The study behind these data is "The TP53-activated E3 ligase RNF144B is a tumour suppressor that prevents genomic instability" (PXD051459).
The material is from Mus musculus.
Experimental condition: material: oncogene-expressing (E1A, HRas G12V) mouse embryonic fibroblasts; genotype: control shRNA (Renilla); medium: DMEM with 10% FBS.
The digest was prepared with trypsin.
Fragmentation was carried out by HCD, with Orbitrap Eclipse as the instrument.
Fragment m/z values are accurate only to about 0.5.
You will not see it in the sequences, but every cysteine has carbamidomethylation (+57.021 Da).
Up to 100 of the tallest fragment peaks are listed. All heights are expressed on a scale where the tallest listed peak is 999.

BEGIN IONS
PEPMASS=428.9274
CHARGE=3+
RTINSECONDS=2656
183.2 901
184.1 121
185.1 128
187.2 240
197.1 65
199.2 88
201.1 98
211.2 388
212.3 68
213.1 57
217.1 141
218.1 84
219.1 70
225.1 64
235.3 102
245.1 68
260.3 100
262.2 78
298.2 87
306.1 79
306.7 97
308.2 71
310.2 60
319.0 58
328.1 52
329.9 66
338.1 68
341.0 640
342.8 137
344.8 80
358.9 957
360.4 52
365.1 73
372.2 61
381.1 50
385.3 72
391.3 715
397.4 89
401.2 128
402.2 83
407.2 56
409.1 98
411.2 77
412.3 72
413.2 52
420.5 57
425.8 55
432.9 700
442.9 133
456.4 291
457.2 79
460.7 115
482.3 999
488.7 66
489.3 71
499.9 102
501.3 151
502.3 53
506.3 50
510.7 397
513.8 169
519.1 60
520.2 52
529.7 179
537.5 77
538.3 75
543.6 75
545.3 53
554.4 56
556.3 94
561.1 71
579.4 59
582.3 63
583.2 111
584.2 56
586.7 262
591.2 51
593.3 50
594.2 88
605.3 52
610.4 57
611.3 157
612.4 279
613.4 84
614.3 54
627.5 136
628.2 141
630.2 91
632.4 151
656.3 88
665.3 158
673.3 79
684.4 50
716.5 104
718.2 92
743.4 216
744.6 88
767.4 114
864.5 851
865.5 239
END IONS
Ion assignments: 260.3 y2+ | 456.4 y4+ | 593.3 y5+ | 341.0 y6++ | 767.4 y7+ | 864.5 y8+ | 432.9 y8++ | 586.7 y11++ | 391.3 y11+++ | 211.2 b2+ | 308.2 b3+ | 605.3 b6+ | 183.2 a2+ | 358.9 y10+++ or y3+ | 457.2 y4+ isotope | 865.5 y8+ isotope
Suggested sequence: LPPLPSSHPVLK
Probability correct: 0.99
Modified residues: none
Chemical formula: C61H101N15O15
Monoisotopic mass: 1283.7602 Da
Explained intensity: 42%
Backbone bonds with an ion: 9 of 11
Protein match: TOM1-like protein 1 (Tom1l1, Q923U0)
Order not fixed by the main ion series: P9-V10, L11-K12